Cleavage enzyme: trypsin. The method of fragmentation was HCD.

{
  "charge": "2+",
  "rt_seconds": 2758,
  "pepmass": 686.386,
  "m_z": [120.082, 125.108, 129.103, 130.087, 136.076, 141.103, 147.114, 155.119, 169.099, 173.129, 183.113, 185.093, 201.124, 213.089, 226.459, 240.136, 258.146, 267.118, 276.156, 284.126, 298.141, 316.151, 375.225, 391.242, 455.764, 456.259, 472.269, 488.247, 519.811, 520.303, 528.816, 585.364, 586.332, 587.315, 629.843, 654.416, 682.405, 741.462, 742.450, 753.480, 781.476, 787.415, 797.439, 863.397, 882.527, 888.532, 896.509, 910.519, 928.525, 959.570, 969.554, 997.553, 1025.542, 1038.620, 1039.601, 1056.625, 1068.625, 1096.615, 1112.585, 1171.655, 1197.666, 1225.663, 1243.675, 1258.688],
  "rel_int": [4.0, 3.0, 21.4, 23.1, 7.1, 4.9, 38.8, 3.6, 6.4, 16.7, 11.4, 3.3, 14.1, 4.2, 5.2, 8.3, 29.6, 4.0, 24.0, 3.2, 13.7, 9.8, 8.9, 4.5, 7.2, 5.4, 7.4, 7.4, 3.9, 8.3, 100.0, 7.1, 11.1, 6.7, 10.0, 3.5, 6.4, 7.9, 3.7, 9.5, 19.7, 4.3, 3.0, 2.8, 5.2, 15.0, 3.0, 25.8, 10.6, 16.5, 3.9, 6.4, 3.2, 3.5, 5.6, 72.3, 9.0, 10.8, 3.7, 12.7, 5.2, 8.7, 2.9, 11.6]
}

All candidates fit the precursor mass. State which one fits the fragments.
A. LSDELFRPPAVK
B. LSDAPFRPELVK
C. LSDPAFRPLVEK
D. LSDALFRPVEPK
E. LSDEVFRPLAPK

Option C.

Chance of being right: 99%
Assigned peaks: 120.082 imm. F; 129.103 y1-H2O; 130.087 y1-NH3; 141.103 int PA-CO; 147.114 y1; 169.099 int PA; 173.129 a2; 183.113 b2-H2O; 185.093 int DP-CO; 201.124 b2; 213.089 int DP; 258.146 y2-H2O; 276.156 y2; 284.126 int DPA; 298.141 b3-H2O; 316.151 b3; 375.225 y3; 472.269 int PAFR; 519.811 y9-H2O 2+; 520.303 y9-NH3 2+; 528.816 y9 2+; 585.364 y5; 586.332 y10 2+; 629.843 y11 2+; 682.405 int PAFRPL; 741.462 y6; 787.415 b7; 888.532 y7; 959.570 y8; 969.554 a9; 997.553 b9; 1038.620 y9-H2O; 1039.601 y9-NH3; 1056.625 y9; 1068.625 a10; 1096.615 b10; 1171.655 y10; 1197.666 a11; 1225.663 b11; 1258.688 y11